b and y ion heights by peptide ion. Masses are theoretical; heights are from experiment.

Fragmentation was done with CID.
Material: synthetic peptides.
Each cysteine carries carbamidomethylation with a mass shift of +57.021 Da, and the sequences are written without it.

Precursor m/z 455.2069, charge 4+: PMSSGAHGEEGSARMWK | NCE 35
147.11	1	y1
167.10	1	y2^2
229.10	4	b2
231.13	1	y5^3
260.14	1	y6^3
279.15	1	y7^3
310.67	1	y4^2
316.13	1	b3
322.16	1	y8^3
333.19	1	y2
334.64	5	b7^2
346.19	1	y5^2
363.16	2	b8^2
365.17	1	y9^3
384.18	1	y10^3
389.71	1	y6^2
403.16	1	b4
418.22	8	y7^2
427.68	2	b9^2
429.87	9	y11^3
452.20	1	b14^3
460.19	1	b5
464.23	1	y3
472.55	4	y13^3
482.74	4	y8^2
492.20	2	b10^2
495.88	10	b15^3
501.57	8	y14^3
520.71	1	b11^2
530.58	100	y15^3
547.26	2	y9^2
557.90	6	b16^3
574.26	42	y16^3
575.77	16	y10^2
599.74	1	b13^2
620.33	1	y4
644.30	8	y11^2
668.28	1	b7
677.79	1	b14^2
679.82	1	y12^2
691.37	1	y5
708.33	6	y13^2
725.30	1	b8
743.31	3	b15^2
751.84	5	y14^2
778.40	1	y6
795.36	5	y15^2
835.42	1	y7
836.35	1	b16^2
964.47	1	y8
1150.53	1	y10

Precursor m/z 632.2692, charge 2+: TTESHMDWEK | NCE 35
203.10	2	b2
276.16	13	y2
332.15	17	b3
344.14	5	b6^2
419.18	7	b4
423.18	13	y6^2
462.23	100	y3
494.70	4	b8^2
531.22	69	y8^2
556.24	27	b5
559.22	9	b9^2
577.26	35	y4
581.75	40	y9^2
687.28	31	b6
708.30	44	y5
802.30	76	b7
845.36	37	y6
932.39	63	y7
988.38	22	b8
1061.44	55	y8
1117.43	34	b9
1162.48	1	y9

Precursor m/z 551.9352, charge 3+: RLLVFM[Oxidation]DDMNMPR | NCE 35
175.12	9	y1
192.14	2	b3^2
202.11	2	y3^2
259.13	3	y4^2
270.19	4	b2
272.17	73	y2
315.21	8	b5^2
382.16	7	y6^2
383.28	12	b3
388.73	100	b6^2
403.21	39	y3
439.68	52	y7^2
446.24	34	b7^2
482.34	67	b4
503.75	63	b8^2
513.20	34	y8^2
517.26	83	y4
569.28	41	b9^2
586.73	44	y9^2
626.30	60	b10^2
629.41	44	b5
636.26	8	y10^2
648.30	34	y5
691.82	84	b11^2
740.34	28	b12^2
749.35	9	y12^2
763.32	26	y6
776.45	15	b6
878.35	43	y7
891.48	12	b7
1006.50	19	b8
1025.38	5	y8
1137.54	4	b9

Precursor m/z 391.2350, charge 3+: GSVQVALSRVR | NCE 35
145.06	3	b2
175.12	1	y1
215.65	1	y3^2
244.13	3	b3
259.16	2	y4^2
274.19	1	y2
315.71	8	y5^2
351.22	15	y6^2
372.19	8	b4
400.76	24	y7^2
430.29	1	y3
449.76	1	b9^2
464.79	100	y8^2
471.26	2	b5
499.29	1	b10^2
514.32	51	y9^2
517.32	1	y4
542.29	1	b6
557.84	1	y10^2
630.40	1	y5
655.38	1	b7
701.44	1	y6
742.41	1	b8
800.51	1	y7
898.51	1	b9

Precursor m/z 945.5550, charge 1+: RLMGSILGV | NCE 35
270.19	3	b2
288.19	1	y3
401.23	7	b3
401.28	7	y4
458.25	9	b4
488.31	3	y5
545.29	14	b5
545.33	14	y6
658.37	20	b6
676.37	4	y7
771.45	31	b7
789.45	10	y8
828.48	100	b8

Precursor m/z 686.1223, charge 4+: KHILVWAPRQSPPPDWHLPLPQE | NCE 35
259.83	1	b6^3
266.16	1	b2
276.12	1	y2
283.51	1	b7^3
296.20	1	b5^2
315.86	1	b8^3
367.89	1	b9^3
373.17	12	y3
379.25	1	b3
389.24	1	b6^2
417.23	1	y7^2
424.76	1	b7^2
439.59	1	b11^3
471.94	1	b12^3
486.26	1	y4
492.33	1	b4
504.29	1	b13^3
510.27	1	y8^2
536.64	1	b14^3
551.34	1	b9^2
567.78	1	y9^2
574.99	1	b15^3
583.31	1	y5
591.40	1	b5
615.37	1	b10^2
616.31	1	y10^2
631.99	1	y16^3
655.67	1	y17^3
658.88	1	b11^2
664.84	1	y11^2
696.39	1	y6
707.41	1	b12^2
713.36	1	y12^2
717.70	1	y18^3
720.39	6	b18^3
750.72	1	y19^3
752.74	2	b19^3
777.48	1	b6
790.44	100	b20^3
804.46	1	b14^2
820.91	1	y14^2
826.11	1	y21^3
833.45	1	y7
848.51	1	b7
861.98	6	b15^2
947.48	1	y16^2
955.02	1	b16^2
1023.54	1	b17^2
1076.04	1	y18^2
1080.09	1	b18^2
1128.61	1	b19^2
1134.56	1	y9
1182.12	1	y20^2
1185.16	1	b20^2
1231.61	1	y10
1233.68	1	b21^2
1297.71	1	b22^2
1316.76	1	b11
1328.66	1	y11

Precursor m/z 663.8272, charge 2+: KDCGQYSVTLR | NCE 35
244.13	12	b2
288.18	8	y5^2
288.20	8	y2
295.12	4	b5^2
389.25	27	y3
404.16	16	b3
420.17	5	b7^2
461.18	8	b4
462.25	12	y8^2
469.71	3	b8^2
488.32	16	y4
520.23	7	b9^2
542.27	19	y9^2
575.35	48	y5
576.77	21	b10^2
589.24	17	b5
599.78	67	y10^2
738.41	60	y6
752.30	15	b6
839.34	6	b7
866.47	22	y7
923.49	62	y8
938.40	17	b8
1039.45	9	b9
1083.53	76	y9
1152.54	17	b10
1198.55	100	y10

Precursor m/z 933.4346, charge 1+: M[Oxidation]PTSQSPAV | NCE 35
286.18	11	y3
346.14	3	b3
373.21	8	y4
433.18	4	b4
501.27	5	y5
561.23	24	b5
588.30	9	y6
648.27	100	b6
689.35	21	y7
745.32	3	b7
786.40	3	y8
816.36	27	b8